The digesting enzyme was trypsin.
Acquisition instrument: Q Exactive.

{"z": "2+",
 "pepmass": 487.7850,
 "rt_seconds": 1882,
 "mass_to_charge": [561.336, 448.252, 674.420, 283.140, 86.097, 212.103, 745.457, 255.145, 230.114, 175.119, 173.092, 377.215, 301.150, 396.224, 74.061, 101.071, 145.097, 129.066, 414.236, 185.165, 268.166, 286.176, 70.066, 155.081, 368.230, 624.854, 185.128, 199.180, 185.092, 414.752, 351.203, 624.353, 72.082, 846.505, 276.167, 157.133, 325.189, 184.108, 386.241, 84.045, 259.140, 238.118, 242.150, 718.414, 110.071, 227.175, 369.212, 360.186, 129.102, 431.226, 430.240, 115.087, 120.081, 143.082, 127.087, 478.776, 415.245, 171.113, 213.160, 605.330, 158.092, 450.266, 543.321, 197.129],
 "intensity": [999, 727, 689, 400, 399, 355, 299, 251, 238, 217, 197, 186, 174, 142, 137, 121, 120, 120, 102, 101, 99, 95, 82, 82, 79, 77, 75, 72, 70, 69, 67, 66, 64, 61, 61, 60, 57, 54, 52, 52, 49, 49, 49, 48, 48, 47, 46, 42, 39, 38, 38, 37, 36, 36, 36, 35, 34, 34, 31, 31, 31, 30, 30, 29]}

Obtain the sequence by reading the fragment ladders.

Neutral precursor mass: 973.555 Da, from m/z 487.7850 at charge 2+.

y series, read from the C-terminus, starting from water plus a proton (19.018):
y1 175.119: +156.101 = R
y2 276.167: +101.048 = T
y3 377.215: +101.048 = T
y4 448.252: +71.037 = A
y5 561.336: +113.084 = L/I
y6 674.420: +113.084 = L/I
y7 745.457: +71.037 = A
y8 846.505: +101.048 = T
From the last y ion up to MH+: 128.06 = possibly Q, or A + G (order not shown)

b ladder, starting at 1.007 for a proton, read from the N-terminus:
b? 129.066: +128.059 = possibly Q, or A + G (order not shown)
b? 230.114: +101.048 = T
b? 301.150: +71.036 = A
b? 414.236: +113.086 = L/I

That gives <128.059>TALLATTR; these steps do not settle the rest. Each L may be isoleucine.

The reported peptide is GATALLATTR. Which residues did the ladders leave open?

- GA: calculated 128.059, observed 128.059
Total: 973.556 Da calculated, 973.555 Da from the precursor.

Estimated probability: 0.99
Annotation:
* 74.061 = imm. T
* 86.097 = imm. L/I
* 101.071 = a2+
* 129.066 = b2+
* 145.097 = int AT-CO
* 155.081 = int AT-H2O
* 157.133 = int AL-CO
* 158.092 = y1-NH3+
* 173.092 = int AT
* 175.119 = y1+
* 185.128 = int AL
* 199.180 = int LL-CO
* 212.103 = b3-H2O+
* 227.175 = int LL
* 230.114 = b3+
* 259.140 = y2-NH3+
* 268.166 = int TAL-H2O
* 276.167 = y2+
* 283.140 = b4-H2O+
* 286.176 = int TAL
* 301.150 = b4+
* 360.186 = y3-NH3+
* 377.215 = y3+
* 386.241 = a5+
* 396.224 = b5-H2O+
* 414.236 = b5+
* 414.752 = y8-H2O++
* 415.245 = y8-NH3++
* 430.240 = y4-H2O+
* 431.226 = y4-NH3+
* 448.252 = y4+
* 450.266 = y9-H2O++
* 478.776 = p-H2O++
* 543.321 = y5-H2O+
* 561.336 = y5+
* 674.420 = y6+
* 745.457 = y7+
* 846.505 = y8+